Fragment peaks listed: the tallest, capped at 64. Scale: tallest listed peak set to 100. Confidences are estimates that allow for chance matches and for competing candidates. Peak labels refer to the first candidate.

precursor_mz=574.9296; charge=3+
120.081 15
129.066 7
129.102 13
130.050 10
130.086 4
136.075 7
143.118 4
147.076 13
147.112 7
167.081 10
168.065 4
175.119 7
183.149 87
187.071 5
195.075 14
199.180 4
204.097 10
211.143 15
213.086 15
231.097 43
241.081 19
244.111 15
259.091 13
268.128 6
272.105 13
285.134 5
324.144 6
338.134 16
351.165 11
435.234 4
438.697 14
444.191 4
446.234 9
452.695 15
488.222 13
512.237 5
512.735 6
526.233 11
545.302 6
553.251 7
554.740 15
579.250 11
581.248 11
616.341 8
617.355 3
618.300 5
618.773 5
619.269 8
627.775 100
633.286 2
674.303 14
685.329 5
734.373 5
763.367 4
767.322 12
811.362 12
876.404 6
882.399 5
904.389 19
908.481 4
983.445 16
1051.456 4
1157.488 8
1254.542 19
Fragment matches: 120.08 imm F | 129.07 y1-H2O+ | 130.05 y1-NH3+ | 147.08 y1+ | 183.15 PI-CO internal | 187.07 y2-NH3+ | 204.10 y2+ | 211.14 PI internal | 231.10 a2+ | 241.08 b2-H2O+ | 244.11 PC[Propionamide]-CO internal | 259.09 b2+ | 272.11 PC[Propionamide] internal | 285.13 HF internal | 324.14 HW internal | 338.13 b3-H2O+ | 351.17 y3+ | 444.19 PC[Propionamide]TA internal | 488.22 y4+ | 579.25 y9++ | 581.25 PC[Propionamide]TAH internal | 618.77 y10-H2O++ | 619.27 y10-NH3++ | 627.78 y10++ | 674.30 y5+ | 767.32 PC[Propionamide]TAHW internal | 811.36 y6+ | 882.40 y7+ | 983.45 y8+ | 1157.49 y9+ | 1254.54 y10+
Proposed sequence: EEPIPC[Propionamide]TAHWHFGQ
ID confidence: 0.99
Molecular formula: C78H107N21O22S; Calculated mass: 1721.7620 Da; Matched intensity: 68%; From protein: Ribosyldihydronicotinamide dehydrogenase [quinone] (NQO2, P16083); Location: 218-231; Protein's organism: Homo sapiens; Measured neutral mass: 1721.767 Da; Order not shown by the fragments: P3-I4

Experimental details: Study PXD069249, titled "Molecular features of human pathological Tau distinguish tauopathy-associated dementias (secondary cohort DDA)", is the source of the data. The specimen is from Homo sapiens. The sample: material: brain tissue, Brodmann area 39; extract: sarkosyl-insoluble fraction; clinical group: Pick's disease. The protein sample was treated with trypsin for digestion. Fragmentation by HCD; spectra measured on Q Exactive HF.